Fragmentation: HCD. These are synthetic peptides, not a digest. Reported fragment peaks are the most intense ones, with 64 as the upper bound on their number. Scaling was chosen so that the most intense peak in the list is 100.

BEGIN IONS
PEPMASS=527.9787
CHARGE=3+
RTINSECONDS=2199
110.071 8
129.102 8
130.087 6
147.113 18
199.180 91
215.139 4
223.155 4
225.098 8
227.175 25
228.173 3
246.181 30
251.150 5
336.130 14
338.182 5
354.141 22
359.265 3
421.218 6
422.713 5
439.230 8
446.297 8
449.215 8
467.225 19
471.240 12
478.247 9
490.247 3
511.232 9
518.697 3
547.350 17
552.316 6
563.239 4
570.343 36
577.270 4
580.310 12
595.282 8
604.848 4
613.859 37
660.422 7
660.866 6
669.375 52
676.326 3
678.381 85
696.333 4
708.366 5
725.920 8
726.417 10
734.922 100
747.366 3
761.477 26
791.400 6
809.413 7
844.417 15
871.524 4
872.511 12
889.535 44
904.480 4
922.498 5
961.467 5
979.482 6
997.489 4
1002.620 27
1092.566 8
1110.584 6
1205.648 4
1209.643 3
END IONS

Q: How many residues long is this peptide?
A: 14 residues.

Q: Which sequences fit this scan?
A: {"LLESHIQTITSIVK": "secure, 99%"}

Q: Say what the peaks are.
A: [(110.071, "imm. H"), (129.102, "y1-H2O"), (130.087, "y1-NH3"), (147.113, "y1"), (199.180, "a2"), (215.139, "y4-NH3^2"), (223.155, "int(HI-CO)"), (225.098, "int(SH)"), (227.175, "b2"), (246.181, "y2"), (251.150, "int(HI)"), (336.130, "int(ESH-H2O)"), (338.182, "int(SHI)"), (354.141, "int(ESH)"), (359.265, "y3"), (446.297, "y4"), (467.225, "int(LESH)"), (547.350, "y5"), (552.316, "a5"), (570.343, "y10^2"), (580.310, "b5"), (604.848, "y11-H2O^2"), (613.859, "y11^2"), (669.375, "y12-H2O^2"), (678.381, "y12^2"), (725.920, "y13-H2O^2"), (726.417, "y13-H2O^2 isotope"), (734.922, "y13^2"), (761.477, "y7"), (871.524, "y8-H2O"), (872.511, "y8-NH3"), (889.535, "y8"), (904.480, "b8-H2O"), (922.498, "b8"), (1002.620, "y9"), (1205.648, "b11-H2O")]

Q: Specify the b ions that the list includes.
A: b2, b5 and b8.